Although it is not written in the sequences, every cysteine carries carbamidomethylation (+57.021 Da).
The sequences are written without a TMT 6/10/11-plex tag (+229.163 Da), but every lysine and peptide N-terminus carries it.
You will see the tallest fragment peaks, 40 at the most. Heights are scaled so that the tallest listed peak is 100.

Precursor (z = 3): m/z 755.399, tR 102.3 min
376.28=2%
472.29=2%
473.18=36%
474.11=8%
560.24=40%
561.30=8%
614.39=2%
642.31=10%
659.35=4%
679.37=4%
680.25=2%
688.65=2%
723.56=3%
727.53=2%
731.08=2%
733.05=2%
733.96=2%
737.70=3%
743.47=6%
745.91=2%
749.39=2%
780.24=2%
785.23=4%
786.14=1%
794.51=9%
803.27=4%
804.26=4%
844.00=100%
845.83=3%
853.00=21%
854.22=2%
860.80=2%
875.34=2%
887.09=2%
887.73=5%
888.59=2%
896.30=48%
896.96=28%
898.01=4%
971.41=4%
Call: QNAEIWSSTEETVSPK (very likely, 90%)
Elemental formula: C93[13C]8H160N22[15N]2O34
Calculated mass: 2263.1738 Da
Explained intensity: 86%
Cleavages seen: 7 of 15
Neutral mass: 2263.175 Da
Fragment ions: b13-H2O(2+) = 844.00, b14(2+) = 896.30, y3 = 560.24, y2 = 473.18, y14(2+) = 896.96, b13(2+) = 853.00, y4-NH3 = 642.31, b12-H2O(2+) = 794.51, y3 M+1 = 561.30, y2 M+1 = 474.11, b12(2+) = 803.27, b10-H2O(2+) = 679.37, y4 = 659.35, b6 = 971.41, b5 = 785.23, y1 = 376.28, b2 = 472.29, b5 M+1 = 786.14

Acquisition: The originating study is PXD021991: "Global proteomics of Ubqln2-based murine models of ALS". Organisms in this study: Homo sapiens and Mus musculus. The sample was digested using trypsin. Method used for fragmentation: CID. Fragments were measured at unit resolution, so match them within 0.5 m/z.